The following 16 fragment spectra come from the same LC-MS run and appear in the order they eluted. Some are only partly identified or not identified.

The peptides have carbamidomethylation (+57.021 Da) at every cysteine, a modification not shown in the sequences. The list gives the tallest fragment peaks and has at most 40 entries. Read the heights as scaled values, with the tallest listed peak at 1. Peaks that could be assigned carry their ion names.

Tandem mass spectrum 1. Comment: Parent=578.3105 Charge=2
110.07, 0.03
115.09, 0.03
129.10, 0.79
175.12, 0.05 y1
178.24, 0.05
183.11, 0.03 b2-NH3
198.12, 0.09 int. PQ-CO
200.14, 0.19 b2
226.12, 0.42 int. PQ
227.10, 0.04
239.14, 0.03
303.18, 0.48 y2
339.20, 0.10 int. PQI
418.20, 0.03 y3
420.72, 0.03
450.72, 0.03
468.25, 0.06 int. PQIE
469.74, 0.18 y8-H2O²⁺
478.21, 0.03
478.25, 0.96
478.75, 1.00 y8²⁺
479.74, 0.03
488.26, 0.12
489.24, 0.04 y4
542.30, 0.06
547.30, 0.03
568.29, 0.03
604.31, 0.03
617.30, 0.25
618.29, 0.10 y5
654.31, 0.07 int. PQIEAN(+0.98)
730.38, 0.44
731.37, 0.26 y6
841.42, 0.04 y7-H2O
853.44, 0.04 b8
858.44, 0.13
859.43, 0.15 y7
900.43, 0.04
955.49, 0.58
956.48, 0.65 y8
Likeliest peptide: AKPQIEAN(+0.98)QR - toss-up, 60%; or AKPQIEANQR selected as M+1 - long shot, 25%; or AKPQ(+0.98)IEANQR - long shot, 10%
Measured neutral mass: 1154.606 Da

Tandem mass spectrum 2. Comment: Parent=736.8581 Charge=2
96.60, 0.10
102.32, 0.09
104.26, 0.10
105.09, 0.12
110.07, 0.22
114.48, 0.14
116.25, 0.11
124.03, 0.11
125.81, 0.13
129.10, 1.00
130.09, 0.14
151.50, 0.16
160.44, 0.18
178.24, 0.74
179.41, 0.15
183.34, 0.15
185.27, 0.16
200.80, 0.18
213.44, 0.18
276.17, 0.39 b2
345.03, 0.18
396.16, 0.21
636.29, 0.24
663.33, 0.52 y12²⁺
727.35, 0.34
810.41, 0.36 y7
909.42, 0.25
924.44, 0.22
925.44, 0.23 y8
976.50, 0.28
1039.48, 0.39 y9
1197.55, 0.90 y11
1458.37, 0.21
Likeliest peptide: FKGTNN(+0.98)TTVYGNR - very likely, 85%
Measured neutral mass: 1471.702 Da

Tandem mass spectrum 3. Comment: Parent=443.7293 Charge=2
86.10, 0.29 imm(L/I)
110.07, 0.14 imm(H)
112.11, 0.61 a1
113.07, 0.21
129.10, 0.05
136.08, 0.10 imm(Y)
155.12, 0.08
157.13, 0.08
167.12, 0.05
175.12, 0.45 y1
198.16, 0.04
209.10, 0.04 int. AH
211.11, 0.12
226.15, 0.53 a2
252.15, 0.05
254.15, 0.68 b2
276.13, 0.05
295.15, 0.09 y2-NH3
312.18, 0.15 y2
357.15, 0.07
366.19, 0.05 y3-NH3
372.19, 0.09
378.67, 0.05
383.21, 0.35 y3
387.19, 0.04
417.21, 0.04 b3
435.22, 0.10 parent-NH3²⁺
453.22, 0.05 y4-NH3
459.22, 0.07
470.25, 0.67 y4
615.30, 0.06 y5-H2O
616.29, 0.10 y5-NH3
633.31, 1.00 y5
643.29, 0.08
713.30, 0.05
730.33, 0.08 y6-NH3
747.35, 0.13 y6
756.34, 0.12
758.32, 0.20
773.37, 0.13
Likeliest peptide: (+26.02)-LNYSAHR - likely, 80%
Measured neutral mass: 885.444 Da

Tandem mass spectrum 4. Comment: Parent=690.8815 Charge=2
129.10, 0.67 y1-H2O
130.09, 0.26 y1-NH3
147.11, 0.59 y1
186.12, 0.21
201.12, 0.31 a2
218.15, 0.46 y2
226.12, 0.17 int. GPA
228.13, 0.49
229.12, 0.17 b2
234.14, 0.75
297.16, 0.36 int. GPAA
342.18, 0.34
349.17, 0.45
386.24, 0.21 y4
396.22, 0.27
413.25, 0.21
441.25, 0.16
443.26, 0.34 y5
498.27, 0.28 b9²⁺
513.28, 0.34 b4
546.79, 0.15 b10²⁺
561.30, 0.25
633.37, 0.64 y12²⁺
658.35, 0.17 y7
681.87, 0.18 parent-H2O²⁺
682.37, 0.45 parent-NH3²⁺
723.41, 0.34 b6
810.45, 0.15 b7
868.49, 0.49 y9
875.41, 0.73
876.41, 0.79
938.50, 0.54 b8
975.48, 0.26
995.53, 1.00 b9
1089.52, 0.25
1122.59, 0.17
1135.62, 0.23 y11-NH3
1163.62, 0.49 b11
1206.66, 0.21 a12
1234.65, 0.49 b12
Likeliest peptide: N(+0.98)IQRPLSQGPAAK - near certain, 98%
Species: Prevotella intermedia
Measured neutral mass: 1379.748 Da

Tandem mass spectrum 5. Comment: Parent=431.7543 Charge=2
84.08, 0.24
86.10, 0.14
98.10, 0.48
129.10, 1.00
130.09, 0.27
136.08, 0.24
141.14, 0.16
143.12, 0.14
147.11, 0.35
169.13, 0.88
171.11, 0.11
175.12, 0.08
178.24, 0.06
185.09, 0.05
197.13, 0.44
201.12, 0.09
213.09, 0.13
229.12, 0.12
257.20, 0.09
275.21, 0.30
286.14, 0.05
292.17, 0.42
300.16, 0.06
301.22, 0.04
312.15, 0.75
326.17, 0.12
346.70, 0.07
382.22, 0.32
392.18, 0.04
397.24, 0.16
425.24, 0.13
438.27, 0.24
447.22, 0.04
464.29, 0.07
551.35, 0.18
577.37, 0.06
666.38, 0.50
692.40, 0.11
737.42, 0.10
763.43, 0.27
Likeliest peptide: none found
Measured neutral mass: 861.494 Da

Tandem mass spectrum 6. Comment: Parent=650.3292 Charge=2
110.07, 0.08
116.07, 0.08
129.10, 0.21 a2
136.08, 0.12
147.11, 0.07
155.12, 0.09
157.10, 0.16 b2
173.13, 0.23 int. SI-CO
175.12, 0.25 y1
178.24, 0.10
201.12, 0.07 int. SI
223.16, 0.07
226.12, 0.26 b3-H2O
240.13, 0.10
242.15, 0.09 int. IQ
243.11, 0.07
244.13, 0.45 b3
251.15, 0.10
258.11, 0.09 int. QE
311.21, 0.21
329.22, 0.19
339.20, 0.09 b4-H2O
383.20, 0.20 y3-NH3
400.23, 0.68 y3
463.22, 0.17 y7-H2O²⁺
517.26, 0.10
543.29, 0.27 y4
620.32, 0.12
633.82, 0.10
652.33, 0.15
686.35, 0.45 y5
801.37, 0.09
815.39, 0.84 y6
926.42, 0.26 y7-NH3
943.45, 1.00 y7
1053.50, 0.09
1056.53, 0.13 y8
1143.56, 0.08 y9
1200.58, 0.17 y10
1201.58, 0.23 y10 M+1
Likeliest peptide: VGSIQEE(+14.02)E(+14.02)PQR - very likely, 90%
Measured neutral mass: 1298.644 Da

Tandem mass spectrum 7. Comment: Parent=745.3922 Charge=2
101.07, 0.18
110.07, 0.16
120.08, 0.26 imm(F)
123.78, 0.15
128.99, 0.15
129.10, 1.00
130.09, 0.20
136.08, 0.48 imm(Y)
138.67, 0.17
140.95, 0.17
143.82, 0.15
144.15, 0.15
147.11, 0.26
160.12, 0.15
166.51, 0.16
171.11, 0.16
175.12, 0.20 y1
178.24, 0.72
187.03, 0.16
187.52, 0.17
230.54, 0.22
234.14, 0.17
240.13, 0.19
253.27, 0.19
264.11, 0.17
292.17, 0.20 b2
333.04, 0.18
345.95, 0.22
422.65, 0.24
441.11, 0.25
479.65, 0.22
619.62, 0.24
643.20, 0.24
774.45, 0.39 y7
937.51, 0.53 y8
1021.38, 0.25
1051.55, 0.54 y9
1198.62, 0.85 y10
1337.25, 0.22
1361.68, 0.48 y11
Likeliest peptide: KYFNYNASTILR - near certain, 99%
Measured neutral mass: 1488.770 Da
Peptide ends: one end was not made by the enzyme

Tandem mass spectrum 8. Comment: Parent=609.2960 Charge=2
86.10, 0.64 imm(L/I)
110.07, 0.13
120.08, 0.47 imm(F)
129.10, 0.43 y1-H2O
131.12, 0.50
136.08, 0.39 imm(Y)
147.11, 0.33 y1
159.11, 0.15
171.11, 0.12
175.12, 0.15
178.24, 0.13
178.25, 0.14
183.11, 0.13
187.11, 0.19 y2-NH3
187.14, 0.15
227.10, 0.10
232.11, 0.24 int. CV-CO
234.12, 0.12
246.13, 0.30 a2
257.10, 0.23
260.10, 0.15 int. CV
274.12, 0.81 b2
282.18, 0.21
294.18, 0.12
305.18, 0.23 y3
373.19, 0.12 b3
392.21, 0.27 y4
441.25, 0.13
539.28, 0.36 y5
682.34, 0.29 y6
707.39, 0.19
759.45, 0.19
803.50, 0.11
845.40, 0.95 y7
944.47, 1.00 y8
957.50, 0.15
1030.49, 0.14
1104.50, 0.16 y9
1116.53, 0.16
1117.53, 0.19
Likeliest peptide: LCVYE(+14.02)FSTGK - very likely, 90%
Measured neutral mass: 1216.577 Da

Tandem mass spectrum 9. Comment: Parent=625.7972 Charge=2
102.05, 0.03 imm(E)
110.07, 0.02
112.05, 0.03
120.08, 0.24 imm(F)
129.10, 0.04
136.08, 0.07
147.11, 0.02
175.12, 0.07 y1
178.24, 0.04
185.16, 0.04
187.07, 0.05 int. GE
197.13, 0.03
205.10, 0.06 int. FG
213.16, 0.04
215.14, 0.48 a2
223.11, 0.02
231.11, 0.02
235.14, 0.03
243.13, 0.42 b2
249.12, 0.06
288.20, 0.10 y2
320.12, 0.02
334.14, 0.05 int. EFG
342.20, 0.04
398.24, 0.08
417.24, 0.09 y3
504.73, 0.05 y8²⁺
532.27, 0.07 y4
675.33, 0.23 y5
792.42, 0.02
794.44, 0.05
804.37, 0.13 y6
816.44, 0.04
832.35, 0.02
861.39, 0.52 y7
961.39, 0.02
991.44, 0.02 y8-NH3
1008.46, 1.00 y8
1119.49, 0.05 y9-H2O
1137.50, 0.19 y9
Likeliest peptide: IEFGEE(+14.02)DELR - very likely, 90%
Measured neutral mass: 1249.580 Da

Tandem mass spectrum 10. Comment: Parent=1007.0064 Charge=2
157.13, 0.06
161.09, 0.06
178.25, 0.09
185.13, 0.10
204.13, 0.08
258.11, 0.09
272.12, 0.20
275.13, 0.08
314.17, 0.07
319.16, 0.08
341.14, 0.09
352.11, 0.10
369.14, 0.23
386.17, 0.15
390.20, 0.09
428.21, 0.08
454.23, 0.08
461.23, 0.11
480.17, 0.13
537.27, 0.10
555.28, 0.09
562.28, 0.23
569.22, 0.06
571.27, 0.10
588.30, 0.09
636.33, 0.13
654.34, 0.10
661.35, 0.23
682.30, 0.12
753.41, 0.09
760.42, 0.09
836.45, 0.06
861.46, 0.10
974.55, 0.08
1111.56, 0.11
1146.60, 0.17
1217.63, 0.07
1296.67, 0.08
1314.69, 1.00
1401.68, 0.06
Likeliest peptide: no peptide assigned
Measured neutral mass: 2011.998 Da

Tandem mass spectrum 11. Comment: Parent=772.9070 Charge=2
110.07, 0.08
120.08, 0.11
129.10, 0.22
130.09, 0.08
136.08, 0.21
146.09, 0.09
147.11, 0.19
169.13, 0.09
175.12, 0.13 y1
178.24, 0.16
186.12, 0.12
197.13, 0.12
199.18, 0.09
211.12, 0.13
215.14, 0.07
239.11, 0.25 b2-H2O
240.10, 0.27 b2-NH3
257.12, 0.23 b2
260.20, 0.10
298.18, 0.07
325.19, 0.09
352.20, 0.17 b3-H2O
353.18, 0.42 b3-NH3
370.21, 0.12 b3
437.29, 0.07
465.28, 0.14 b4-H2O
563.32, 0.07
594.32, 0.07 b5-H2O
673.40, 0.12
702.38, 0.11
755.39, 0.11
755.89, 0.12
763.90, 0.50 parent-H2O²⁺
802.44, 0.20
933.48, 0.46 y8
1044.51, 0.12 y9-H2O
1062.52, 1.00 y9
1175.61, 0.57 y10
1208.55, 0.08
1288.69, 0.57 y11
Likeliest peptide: QQLIEM(+15.99)E(+14.02)NALGLR - long shot, 35%
Measured neutral mass: 1543.799 Da

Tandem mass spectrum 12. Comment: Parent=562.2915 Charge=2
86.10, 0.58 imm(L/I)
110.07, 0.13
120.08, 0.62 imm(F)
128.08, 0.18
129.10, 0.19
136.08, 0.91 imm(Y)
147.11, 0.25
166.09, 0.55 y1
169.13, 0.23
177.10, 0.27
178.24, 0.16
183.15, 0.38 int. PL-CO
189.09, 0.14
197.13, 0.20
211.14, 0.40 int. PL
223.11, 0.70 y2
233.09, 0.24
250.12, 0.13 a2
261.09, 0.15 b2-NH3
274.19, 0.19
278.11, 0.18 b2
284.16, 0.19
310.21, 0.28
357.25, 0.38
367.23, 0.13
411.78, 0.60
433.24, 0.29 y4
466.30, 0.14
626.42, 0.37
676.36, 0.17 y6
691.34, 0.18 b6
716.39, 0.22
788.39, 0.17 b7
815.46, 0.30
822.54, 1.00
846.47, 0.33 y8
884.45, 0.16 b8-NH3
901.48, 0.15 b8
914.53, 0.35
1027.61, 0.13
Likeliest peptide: YNGLKDPLGF - near certain, 99%
Measured neutral mass: 1122.568 Da
Peptide ends: one end was not made by the enzyme

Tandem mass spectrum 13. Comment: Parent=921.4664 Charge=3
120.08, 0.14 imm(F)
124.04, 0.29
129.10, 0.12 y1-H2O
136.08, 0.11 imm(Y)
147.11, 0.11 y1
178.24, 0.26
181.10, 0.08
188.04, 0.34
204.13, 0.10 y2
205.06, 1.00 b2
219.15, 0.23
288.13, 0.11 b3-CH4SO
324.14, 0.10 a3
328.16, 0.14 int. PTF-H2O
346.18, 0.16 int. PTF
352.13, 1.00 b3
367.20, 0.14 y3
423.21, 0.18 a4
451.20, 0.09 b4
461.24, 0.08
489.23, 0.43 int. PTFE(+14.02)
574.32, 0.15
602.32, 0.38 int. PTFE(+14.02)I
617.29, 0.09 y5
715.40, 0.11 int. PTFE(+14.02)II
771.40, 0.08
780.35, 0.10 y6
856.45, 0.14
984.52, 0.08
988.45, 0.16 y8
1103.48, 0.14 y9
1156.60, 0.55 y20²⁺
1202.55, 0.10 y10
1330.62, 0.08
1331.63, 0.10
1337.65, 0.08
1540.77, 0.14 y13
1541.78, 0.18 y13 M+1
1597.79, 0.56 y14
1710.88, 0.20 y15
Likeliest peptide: GM(+15.99)FVPTFE(+14.02)IIGPIKVDHAYSYYGK - very likely, 85%
Measured neutral mass: 2761.377 Da

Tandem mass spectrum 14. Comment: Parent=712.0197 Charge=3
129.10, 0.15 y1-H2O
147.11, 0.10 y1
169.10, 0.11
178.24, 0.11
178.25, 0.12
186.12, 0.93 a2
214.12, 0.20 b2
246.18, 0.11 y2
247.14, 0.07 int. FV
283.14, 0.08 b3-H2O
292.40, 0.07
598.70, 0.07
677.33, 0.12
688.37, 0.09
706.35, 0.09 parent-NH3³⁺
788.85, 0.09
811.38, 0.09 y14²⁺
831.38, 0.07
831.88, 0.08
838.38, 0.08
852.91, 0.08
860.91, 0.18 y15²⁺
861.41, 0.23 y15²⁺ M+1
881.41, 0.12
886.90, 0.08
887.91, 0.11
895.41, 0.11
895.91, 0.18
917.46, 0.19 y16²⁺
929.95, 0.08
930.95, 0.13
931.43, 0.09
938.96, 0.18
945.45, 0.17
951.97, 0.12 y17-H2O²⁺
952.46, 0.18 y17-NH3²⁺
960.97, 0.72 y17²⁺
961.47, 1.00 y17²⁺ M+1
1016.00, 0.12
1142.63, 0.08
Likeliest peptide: NVSIVTFVYNDSGVQQVVK + a calcium ion in place of two protons (+37.947 Da) (site open) - toss-up, 40%
Measured neutral mass: 2133.037 Da

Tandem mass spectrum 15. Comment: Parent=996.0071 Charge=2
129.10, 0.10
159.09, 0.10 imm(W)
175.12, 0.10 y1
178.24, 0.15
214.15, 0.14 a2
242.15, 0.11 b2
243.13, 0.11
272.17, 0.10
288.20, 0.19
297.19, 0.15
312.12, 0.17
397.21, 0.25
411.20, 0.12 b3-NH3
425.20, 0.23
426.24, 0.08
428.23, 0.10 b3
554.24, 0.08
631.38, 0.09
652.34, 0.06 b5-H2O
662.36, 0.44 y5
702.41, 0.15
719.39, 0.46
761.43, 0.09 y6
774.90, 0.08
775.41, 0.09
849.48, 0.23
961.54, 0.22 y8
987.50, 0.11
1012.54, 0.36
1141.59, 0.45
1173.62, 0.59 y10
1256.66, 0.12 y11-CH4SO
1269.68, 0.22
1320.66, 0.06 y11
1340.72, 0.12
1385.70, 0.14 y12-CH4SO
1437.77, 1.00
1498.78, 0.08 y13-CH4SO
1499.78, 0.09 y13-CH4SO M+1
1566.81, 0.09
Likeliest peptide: QIWLEM(+15.99)PDSIVPYLNR selected as M+1 - near certain, 98%
Measured neutral mass: 1990.000 Da (M+1 peak)

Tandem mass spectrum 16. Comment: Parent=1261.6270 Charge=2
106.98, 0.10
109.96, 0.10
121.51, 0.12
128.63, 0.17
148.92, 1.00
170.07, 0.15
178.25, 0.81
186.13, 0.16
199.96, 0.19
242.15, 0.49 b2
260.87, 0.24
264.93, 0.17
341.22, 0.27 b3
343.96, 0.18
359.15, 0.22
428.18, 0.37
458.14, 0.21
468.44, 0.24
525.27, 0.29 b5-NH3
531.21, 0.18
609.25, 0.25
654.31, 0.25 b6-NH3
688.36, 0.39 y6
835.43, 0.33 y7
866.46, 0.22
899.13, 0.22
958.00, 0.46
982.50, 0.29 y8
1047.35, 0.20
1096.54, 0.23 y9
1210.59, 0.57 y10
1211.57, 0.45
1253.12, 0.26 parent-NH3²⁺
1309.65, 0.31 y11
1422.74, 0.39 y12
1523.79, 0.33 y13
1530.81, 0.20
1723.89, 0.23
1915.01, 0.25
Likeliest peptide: LQVSNEEAQTLVNNFFAE(+14.02)QQAK - long shot, 35%
Measured neutral mass: 2521.239 Da

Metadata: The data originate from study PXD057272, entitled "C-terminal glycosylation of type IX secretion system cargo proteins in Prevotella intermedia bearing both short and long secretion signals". The biological source of the sample is Prevotella intermedia ATCC 25611 = DSM 20706. The study characterises C-terminal glycosylation and signal cleavage of type IX secretion system cargo proteins in Prevotella intermedia, which carry short or long C-terminal signal domains. Membrane and outer membrane vesicle fractions were partially deglycosylated, separated by SDS-PAGE into gel segments and analysed by LC-MS/MS; culture fluid proteins below 10 kDa were analysed to locate cleavage sites. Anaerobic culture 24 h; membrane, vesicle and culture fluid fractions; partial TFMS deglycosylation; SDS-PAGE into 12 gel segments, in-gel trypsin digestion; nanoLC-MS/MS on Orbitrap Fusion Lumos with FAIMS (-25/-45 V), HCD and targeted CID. Protein cleavage by trypsin. The instrument in this experiment was Orbitrap Fusion Lumos; ions were fragmented by HCD.